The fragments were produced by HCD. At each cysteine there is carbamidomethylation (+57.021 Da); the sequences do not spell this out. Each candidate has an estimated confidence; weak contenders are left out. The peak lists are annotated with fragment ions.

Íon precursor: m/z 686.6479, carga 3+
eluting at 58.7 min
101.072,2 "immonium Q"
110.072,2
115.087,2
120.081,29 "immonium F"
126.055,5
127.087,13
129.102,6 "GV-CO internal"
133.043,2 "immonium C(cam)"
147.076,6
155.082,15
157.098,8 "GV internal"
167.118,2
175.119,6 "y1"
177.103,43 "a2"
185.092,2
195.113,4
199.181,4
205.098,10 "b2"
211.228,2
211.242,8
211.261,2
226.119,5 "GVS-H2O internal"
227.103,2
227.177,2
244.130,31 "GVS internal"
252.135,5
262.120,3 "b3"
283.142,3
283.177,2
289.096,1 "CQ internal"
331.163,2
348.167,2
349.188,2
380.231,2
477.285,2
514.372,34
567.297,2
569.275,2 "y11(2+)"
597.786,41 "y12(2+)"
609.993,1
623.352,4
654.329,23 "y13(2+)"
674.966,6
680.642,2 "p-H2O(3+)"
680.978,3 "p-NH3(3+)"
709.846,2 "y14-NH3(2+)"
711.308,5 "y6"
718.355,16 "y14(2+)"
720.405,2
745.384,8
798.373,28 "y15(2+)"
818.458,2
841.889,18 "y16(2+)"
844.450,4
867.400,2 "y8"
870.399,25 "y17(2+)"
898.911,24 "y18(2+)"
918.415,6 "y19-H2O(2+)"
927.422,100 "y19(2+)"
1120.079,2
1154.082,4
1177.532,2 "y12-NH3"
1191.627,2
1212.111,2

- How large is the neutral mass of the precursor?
  2056.922 Da [(m/z − 1.00728) × 3].

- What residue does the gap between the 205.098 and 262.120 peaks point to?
  The spacing of 57.022 matches glycine (G), whose residue mass is 57.021.

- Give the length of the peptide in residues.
  Its length is 21 residues.

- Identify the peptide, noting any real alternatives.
  GFGGGSCQLGGGRGVSTCSTR, secure, 99%

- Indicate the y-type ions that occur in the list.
  y1, y6, y8, y11, y12, y13, y14, y15, y16, y17, y18 and y19.